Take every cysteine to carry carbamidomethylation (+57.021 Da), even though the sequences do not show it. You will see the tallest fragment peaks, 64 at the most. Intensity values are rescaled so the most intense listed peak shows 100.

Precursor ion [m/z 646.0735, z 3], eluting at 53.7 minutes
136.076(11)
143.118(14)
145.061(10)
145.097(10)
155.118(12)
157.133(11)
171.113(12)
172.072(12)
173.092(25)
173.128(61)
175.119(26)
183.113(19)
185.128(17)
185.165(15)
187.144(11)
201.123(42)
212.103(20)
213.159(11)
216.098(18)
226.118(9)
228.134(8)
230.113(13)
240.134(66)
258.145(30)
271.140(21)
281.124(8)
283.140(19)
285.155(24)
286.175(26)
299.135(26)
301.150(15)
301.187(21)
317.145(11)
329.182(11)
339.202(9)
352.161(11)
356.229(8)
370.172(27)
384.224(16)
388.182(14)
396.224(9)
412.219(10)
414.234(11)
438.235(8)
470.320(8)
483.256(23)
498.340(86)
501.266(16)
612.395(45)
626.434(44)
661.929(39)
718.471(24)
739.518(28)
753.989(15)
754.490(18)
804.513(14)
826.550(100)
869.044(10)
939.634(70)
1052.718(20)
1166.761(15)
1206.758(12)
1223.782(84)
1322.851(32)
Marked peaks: {"175.12": "y1", "498.34": "y4", "626.43": "y5", "739.52": "y6", "826.55": "y7", "939.63": "y8", "470.32": "y8^2", "1052.72": "y9", "1166.76": "y10", "1223.78": "y11", "612.40": "y11^2", "1322.85": "y12", "661.93": "y12^2", "718.47": "y13^2", "753.99": "y14^2", "804.51": "y15^2", "201.12": "b2", "258.15": "b3", "329.18": "b4", "501.27": "b6", "1206.76": "y11-NH3", "183.11": "b2-H2O", "240.13": "b3-H2O", "412.22": "b5-H2O", "483.26": "b6-H2O", "173.13": "a2", "301.19": "a4", "145.06": "int(SG)", "145.10": "int(AT-CO)", "157.13": "int(AL-CO)", "172.07": "int(GN)", "173.09": "int(AT)", "185.13": "int(AL)", "185.17": "int(LV-CO)", "212.10": "int(GAT-H2O)", "213.16": "int(LV)", "216.10": "int(SGA)", "228.13": "int(NL)", "230.11": "int(GAT)", "271.14": "int(VGN)", "285.16": "int(GNL)", "286.18": "int(TAL)", "301.15": "int(GATA)", "317.15": "int(SGAT)", "384.22": "int(LVGN)", "754.49": "y14^2 iso1"}
What it could be:
1) LSGATALVGNLLSIKPILR (99%)
Modified residues: none | Elemental formula: C88H158N24O24 | Calculated mass: 1935.1881 Da | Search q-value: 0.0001 | Neutral mass: 1935.199 Da

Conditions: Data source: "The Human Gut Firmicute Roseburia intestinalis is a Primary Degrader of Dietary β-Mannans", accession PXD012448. Organism: Roseburia intestinalis L1-82. Sample details: strain: L1-82; genome: PRJNA30005; medium: YCFA with 0.5% glucose; time: mid-exponential phase. Protease for the digest: trypsin. Recorded with HCD fragmentation (instrument: Q Exactive).